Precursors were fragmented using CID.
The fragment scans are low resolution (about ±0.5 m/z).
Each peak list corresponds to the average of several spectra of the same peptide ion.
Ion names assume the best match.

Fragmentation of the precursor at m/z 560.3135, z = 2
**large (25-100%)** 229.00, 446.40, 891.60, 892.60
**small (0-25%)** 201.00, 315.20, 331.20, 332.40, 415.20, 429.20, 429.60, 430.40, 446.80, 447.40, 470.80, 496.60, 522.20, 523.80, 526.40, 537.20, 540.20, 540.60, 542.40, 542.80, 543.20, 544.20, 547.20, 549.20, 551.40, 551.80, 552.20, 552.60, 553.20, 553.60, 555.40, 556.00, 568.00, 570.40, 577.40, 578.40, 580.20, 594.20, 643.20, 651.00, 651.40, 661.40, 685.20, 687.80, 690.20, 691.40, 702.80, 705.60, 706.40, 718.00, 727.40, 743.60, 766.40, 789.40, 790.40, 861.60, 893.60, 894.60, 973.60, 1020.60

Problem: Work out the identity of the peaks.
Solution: y(3) 331.20, y(5) 577.40, y(6) 705.60, y(7) 891.60, y(7)²⁺ 446.40, y(8) 1020.60, b(2) 229.00, b(3) 415.20, b(6) 789.40, b(8) 973.60, b(4)-NH3 526.40, a(2) 201.00, precursor-H2O²⁺ 551.40, b(6) 13C 790.40, y(7) 13C 892.60

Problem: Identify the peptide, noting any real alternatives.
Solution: VEWQFVALK
Conf.: confident, 99%